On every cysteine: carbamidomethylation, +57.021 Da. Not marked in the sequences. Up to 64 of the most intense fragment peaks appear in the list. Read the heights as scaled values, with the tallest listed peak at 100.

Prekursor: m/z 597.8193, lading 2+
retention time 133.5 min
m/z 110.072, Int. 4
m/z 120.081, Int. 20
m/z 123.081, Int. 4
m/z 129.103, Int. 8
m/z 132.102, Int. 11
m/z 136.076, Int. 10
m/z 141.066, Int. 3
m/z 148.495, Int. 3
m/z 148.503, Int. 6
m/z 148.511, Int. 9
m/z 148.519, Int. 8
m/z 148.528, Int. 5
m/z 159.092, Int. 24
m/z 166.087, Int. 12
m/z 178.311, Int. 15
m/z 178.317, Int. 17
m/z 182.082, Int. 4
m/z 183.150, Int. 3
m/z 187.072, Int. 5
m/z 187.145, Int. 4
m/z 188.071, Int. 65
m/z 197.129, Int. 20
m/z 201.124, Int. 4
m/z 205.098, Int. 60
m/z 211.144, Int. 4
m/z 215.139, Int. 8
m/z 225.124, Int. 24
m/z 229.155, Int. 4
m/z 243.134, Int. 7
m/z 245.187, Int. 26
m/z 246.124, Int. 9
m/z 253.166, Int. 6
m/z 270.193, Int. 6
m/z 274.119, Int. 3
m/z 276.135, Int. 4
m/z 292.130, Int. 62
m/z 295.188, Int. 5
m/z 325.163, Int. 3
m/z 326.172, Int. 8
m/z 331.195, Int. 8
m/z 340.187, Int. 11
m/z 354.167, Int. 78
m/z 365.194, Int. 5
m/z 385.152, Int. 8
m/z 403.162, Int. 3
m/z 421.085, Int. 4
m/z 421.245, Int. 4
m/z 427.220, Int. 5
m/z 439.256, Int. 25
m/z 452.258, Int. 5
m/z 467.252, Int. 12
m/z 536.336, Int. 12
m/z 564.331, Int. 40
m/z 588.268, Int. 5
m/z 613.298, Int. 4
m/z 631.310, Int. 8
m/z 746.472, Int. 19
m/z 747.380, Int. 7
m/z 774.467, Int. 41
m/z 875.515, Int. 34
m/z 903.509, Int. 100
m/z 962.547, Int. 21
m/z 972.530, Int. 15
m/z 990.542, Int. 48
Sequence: IRFFPLESW
ID confidence: secure
Modified residues: none | Precursor mass error: +0.6 ppm | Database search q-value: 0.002 | From protein: D-dopachrome decarboxylase (DDT, P30046) | Location: 98-106
Annotated peaks:
m/z 110.072, Int. 4 (?)
m/z 120.081, Int. 20 (Imm-F)
m/z 123.081, Int. 4 (?)
m/z 129.103, Int. 8 (?)
m/z 132.102, Int. 11 (?)
m/z 136.076, Int. 10 (?)
m/z 141.066, Int. 3 (?)
m/z 148.495, Int. 3 (?)
m/z 148.503, Int. 6 (?)
m/z 148.511, Int. 9 (?)
m/z 148.519, Int. 8 (?)
m/z 148.528, Int. 5 (?)
m/z 159.092, Int. 24 (Imm-W)
m/z 166.087, Int. 12 (?)
m/z 178.311, Int. 15 (?)
m/z 178.317, Int. 17 (?)
m/z 182.082, Int. 4 (?)
m/z 183.150, Int. 3 (int PL-CO)
m/z 187.072, Int. 5 (?)
m/z 187.145, Int. 4 (?)
m/z 188.071, Int. 65 (?)
m/z 197.129, Int. 20 (?)
m/z 201.124, Int. 4 (?)
m/z 205.098, Int. 60 (y(1))
m/z 211.144, Int. 4 (int PL)
m/z 215.139, Int. 8 (int LE-CO)
m/z 225.124, Int. 24 (int LE-H2O)
m/z 229.155, Int. 4 (?)
m/z 243.134, Int. 7 (int LE)
m/z 245.187, Int. 26 (?)
m/z 246.124, Int. 9 (?)
m/z 253.166, Int. 6 (b(2)-NH3)
m/z 270.193, Int. 6 (b(2))
m/z 274.119, Int. 3 (y(2)-H2O)
m/z 276.135, Int. 4 (?)
m/z 292.130, Int. 62 (y(2))
m/z 295.188, Int. 5 (?)
m/z 325.163, Int. 3 (?)
m/z 326.172, Int. 8 (?)
m/z 331.195, Int. 8 (b(5)++)
m/z 340.187, Int. 11 (int PLE)
m/z 354.167, Int. 78 (?)
m/z 365.194, Int. 5 (?)
m/z 385.152, Int. 8 (?)
m/z 403.162, Int. 3 (y(3)-H2O)
m/z 421.085, Int. 4 (?)
m/z 421.245, Int. 4 (?)
m/z 427.220, Int. 5 (int PLES)
m/z 439.256, Int. 25 (?)
m/z 452.258, Int. 5 (b(7)++)
m/z 467.252, Int. 12 (?)
m/z 536.336, Int. 12 (a(4))
m/z 564.331, Int. 40 (b(4))
m/z 588.268, Int. 5 (?)
m/z 613.298, Int. 4 (y(5)-H2O)
m/z 631.310, Int. 8 (y(5))
m/z 746.472, Int. 19 (a(6))
m/z 747.380, Int. 7 (?)
m/z 774.467, Int. 41 (b(6))
m/z 875.515, Int. 34 (a(7))
m/z 903.509, Int. 100 (b(7))
m/z 962.547, Int. 21 (a(8))
m/z 972.530, Int. 15 (b(8)-H2O)
m/z 990.542, Int. 48 (b(8))

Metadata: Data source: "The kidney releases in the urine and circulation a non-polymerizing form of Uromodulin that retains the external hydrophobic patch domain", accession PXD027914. This sample is of Homo sapiens origin. The peptides result from digestion with chymotrypsin. Fragmented by HCD.